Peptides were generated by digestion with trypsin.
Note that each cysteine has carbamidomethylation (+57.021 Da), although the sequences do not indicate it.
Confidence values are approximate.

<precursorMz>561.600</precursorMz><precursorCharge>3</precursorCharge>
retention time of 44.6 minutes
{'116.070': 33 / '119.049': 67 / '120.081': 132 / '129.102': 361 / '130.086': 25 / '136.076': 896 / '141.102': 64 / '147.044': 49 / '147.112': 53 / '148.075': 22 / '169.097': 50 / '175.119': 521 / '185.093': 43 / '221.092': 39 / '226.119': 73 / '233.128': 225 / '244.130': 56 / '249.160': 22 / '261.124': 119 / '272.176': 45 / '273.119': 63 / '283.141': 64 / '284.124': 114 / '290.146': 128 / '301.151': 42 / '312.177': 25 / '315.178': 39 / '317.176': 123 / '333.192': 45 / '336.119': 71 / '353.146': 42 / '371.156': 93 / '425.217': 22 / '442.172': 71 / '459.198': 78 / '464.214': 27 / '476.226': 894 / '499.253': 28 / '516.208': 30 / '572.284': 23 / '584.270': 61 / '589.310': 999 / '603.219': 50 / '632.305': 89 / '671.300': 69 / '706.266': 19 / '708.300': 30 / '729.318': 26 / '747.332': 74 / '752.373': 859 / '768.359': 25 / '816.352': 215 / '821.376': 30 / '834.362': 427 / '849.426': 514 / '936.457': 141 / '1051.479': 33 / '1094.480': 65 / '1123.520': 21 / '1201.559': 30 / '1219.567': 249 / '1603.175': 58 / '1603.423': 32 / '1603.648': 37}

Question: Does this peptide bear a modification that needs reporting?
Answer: None.

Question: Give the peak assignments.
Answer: imm. Y at 136.076, internal PA-CO at 141.102, internal PA at 169.097, y1 at 175.119, internal SP at 185.093, b2 at 221.092, internal PY-CO at 233.128, internal DK at 244.130, internal PY at 261.124, y2-NH3 at 273.119, internal PAD at 284.124, y2 at 290.146, internal GDK at 301.151, b3 at 336.119, internal PADS at 371.156, y6++ at 425.217, y3-NH3 at 459.198, b4 at 464.214, y3 at 476.226, y4-NH3 at 572.284, y4 at 589.310, b6 at 632.305, b7-H2O at 729.318, b7 at 747.332, y5 at 752.373, b8-H2O at 816.352, b8 at 834.362, y6 at 849.426, y7 at 936.457, y8 at 1051.479, b10 at 1094.480, y10-H2O at 1201.559, y10 at 1219.567

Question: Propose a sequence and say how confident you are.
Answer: YGDKPADSPYLWDR
Estimated confidence: very strong, 99%

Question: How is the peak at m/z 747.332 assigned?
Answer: At m/z 747.332: b7, corresponding to the first 7 residues (YGDKPAD), charge 1+.

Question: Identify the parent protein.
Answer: Glycogen debranching enzyme (A0A3Q0KC14), residues 530 to 543.

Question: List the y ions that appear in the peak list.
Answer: y1, y2, y3, y4, y5, y6, y7, y8 and y10.